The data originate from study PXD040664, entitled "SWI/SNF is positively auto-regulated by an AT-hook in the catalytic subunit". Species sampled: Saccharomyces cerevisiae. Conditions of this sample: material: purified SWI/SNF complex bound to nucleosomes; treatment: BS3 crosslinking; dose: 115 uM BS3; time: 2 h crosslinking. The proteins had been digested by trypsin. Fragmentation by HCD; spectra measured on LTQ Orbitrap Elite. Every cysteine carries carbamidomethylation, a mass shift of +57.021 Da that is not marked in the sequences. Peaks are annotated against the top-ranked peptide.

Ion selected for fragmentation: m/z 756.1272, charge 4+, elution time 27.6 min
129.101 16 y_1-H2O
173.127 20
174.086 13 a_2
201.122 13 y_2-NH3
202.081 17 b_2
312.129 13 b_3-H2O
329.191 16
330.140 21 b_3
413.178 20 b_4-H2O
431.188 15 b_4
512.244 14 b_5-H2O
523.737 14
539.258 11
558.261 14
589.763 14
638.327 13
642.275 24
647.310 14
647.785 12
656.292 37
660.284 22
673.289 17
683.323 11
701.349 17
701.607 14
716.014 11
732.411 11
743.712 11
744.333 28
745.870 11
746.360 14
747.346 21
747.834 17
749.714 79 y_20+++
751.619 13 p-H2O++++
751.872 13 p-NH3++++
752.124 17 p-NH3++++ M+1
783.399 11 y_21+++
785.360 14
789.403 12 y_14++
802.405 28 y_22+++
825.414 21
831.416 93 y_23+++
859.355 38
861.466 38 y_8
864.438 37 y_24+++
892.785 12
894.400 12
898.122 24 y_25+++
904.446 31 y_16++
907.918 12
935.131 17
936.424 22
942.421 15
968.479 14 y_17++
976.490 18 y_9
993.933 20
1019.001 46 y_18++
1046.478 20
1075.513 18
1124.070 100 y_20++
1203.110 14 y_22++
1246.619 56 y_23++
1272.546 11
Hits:
1. NSQTVSGTPITQTESKKEEN[Deamidated]ETISNVAK - 0.98
Modified residues: deamidation on N20
Elemental formula: C124H209N35O52
Theoretical neutral mass: 3020.4786 Da
Cleavages seen: 13 of 27
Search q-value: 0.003
Residues whose order the peaks leave open: N1-S2, P9-I10, T13-E14, S15-E19, E21-K28